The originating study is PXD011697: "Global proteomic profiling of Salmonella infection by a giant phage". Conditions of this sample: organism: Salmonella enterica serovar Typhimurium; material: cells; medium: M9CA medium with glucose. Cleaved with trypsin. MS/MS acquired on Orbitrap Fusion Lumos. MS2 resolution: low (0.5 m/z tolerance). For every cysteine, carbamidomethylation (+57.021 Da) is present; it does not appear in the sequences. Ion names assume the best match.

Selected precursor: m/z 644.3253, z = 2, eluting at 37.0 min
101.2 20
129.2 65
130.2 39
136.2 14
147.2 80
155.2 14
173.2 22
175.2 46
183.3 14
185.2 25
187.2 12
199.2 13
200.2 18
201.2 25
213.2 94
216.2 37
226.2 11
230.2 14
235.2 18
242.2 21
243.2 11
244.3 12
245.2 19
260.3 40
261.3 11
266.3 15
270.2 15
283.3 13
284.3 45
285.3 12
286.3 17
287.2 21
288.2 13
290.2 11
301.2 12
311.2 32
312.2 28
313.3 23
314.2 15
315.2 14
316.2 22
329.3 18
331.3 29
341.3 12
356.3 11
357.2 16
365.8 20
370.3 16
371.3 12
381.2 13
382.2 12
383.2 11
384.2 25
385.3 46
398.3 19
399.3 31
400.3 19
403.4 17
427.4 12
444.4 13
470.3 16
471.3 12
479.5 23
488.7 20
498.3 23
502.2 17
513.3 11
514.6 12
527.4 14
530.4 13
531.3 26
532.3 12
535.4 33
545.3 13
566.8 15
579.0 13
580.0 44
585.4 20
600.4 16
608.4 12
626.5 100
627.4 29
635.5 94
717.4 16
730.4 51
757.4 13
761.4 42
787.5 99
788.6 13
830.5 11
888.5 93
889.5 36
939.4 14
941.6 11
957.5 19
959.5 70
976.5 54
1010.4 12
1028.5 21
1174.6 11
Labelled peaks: 147.2 is y1, 260.3 is y2, 331.3 is y3, 531.3 is y5, 761.4 is y7, 889.5 is y8, 976.5 is y9, 566.8 is y11(2+), 213.2 is b2, 312.2 is b3, 399.3 is b4, 527.4 is b5, 757.4 is b7, 957.5 is b9, 1028.5 is b10, 129.2 is y1-18, 242.2 is y2-18, 513.3 is y5-18, 939.4 is b9-18, 185.2 is a2, 284.3 is a3, 381.2 is b4-18 or y7(2+), 635.5 is p-18(2+), 532.3 is y5 M+1
Candidates, best first:
- (+26)-EGVSKDDAEALK: 0.85
Matched intensity: 33%; Bonds covered: 9 of 11; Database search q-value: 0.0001; Neutral mass: 1286.636 Da